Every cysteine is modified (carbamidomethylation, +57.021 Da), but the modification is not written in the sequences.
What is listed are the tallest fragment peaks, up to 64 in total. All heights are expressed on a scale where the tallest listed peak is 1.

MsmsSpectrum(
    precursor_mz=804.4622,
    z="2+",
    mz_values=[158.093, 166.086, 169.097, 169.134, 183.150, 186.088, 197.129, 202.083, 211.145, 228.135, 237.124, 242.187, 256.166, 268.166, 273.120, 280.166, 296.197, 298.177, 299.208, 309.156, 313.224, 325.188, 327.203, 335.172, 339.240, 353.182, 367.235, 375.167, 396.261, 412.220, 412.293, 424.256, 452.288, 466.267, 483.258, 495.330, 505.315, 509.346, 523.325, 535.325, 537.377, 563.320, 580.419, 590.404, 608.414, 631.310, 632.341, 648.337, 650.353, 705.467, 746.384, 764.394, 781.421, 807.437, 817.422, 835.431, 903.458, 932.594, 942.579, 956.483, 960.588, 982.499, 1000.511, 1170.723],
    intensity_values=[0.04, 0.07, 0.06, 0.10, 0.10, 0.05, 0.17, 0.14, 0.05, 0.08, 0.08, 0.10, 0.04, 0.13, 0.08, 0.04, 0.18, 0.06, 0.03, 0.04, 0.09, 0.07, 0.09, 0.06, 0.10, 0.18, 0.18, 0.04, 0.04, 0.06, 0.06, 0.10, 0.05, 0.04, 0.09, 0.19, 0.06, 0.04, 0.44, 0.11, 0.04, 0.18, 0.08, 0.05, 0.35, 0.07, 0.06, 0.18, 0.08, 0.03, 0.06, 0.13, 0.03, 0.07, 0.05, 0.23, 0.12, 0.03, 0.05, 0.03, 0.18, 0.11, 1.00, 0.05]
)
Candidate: LKAPVVPPGTPISNAF
Estimated probability: 0.99
Modified residues: none | Calculated monoisotopic mass: 1606.9083 Da | Error: +1.0 ppm | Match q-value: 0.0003 | Source protein: Inositol-3-phosphate synthase (inos-1, G5ED01) | Measured neutral mass: 1606.910 Da
Peaks accounted for:
* 166.086 = y1
* 237.124 = y2
* 648.337 = y6
* 903.458 = y9
* 1000.511 = y10
* 242.187 = b2
* 313.224 = b3
* 509.346 = b5
* 608.414 = b6
* 705.467 = b7
* 960.588 = b10
* 1170.723 = b12
* 631.310 = y6-NH3
* 982.499 = y10-H2O
* 296.197 = b3-NH3
* 590.404 = b6-H2O
* 942.579 = b10-H2O
* 580.419 = a6
* 932.594 = a10
* 268.166 = internal-APV
* 273.120 = internal-SNA
* 280.166 = internal-PIS-H2O
* 298.177 = internal-PIS
* 353.182 = internal-PPGT
* 367.235 = internal-APVV
* 396.261 = internal-KAPV
* 412.220 = internal-PISN
* 466.267 = internal-PGTPI
* 483.258 = internal-PISNA
* 563.320 = internal-PPGTPI

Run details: The biological source of the sample is Caenorhabditis elegans. Conditions of this sample: strain: syp-4::ha(ie29); gfp::cosa-1(meIs8); genotype: HA-tagged SYP-4, GFP-tagged COSA-1; material: meiotic nuclei from germline; time: young adult (48 hours after L1); medium: peptone-enriched nematode growth medium with E. coli OP50; treatment: bait: anti-HA antibody (SYP-4::HA); extract: anti-HA immunoprecipitation, in-gel digestion. Protease for the digest: chymotrypsin.